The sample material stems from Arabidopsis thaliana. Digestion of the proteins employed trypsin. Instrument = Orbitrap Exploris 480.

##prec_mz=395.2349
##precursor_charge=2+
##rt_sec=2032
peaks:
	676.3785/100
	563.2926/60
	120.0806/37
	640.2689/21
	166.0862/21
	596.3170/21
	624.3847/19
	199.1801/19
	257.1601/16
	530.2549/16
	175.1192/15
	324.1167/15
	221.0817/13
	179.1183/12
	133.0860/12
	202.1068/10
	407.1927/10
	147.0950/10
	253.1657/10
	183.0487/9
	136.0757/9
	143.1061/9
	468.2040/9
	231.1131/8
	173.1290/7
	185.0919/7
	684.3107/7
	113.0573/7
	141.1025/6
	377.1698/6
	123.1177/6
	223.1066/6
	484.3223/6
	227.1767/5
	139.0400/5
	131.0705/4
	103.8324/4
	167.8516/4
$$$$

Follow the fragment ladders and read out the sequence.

Taking the precursor at m/z 395.2349 with its charge of 2+, we get a neutral mass of 788.455 Da.

y series from the C-terminal end, starting value H2O + H+ (19.018):
y1 166.0862: +147.0684 = F
y2 223.1066: +57.0204 = G
y4 407.1927: +184.0861 = a mass that would fit P + S
y5 563.2926: +156.0999 = R
y6 676.3785: +113.0859 = L/I
Remainder from the last y ion to MH+: 113.08 = L/I

Reading from the N-terminal end, the b series starts at a proton (1.007):
b2 227.1767: +226.1694 = tentatively L/I + L/I
b ion 624.3847: +397.2080 = a stretch that the mass alone does not identify
End of the b ladder to MH+ - H2O: 147.07 = F

These steps get as far as LLR[184.0861]GF, leaving the gaps open. Each L may be isoleucine.

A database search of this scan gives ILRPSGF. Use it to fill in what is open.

PS accounts for the 184.0861 gap (calc. 184.085).
Whole peptide: calculated 788.454 Da, measured 788.455.

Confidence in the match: 0.95
Peak labels:
  166.09 y1
  223.11 y2
  407.19 y4
  563.29 y5
  676.38 y6
  227.18 b2
  624.38 b6
  199.18 a2
  185.09 int. PS
  120.08 imm(F)